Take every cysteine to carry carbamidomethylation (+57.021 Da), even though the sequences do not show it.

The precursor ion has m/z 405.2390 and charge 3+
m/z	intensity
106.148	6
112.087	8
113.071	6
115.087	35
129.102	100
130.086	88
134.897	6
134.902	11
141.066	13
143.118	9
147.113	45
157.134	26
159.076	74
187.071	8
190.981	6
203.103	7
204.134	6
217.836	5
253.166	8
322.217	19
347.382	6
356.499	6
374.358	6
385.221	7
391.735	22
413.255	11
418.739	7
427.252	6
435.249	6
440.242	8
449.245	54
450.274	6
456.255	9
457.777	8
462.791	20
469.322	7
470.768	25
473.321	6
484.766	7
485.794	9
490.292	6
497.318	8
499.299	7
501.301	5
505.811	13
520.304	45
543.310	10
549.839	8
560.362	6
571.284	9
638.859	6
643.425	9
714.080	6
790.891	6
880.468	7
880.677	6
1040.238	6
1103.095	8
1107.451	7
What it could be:
#1 DAIRDGLRAVK	0.65
#2 DALRDGLRAVK	0.30
Neutral mass: 1212.695 Da
Explained peaks (first sequence): 129.102 y1-H2O | 130.086 y1-NH3 | 159.076 a2 | 449.245 b8++ | 147.113 y1 | 322.217 y6++ | 505.811 y9-NH3++ | 571.284 b5 | 643.425 y6 | 456.255 b4 | 112.087 Imm-R-NH3 | 457.777 y8++ | 440.242 b8-H2O++ | 549.839 y10++ | 187.071 b2 | 484.766 b9++ | 880.468 b8-NH3 | 385.221 IRD internal | 473.321 y4

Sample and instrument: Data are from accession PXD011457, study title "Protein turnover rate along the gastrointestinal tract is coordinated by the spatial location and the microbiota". In terms of species, the sample is from Mus musculus. Conditions of this sample: treatment: germ-free. enzyme=trypsin. For these spectra the fragmentation method was HCD.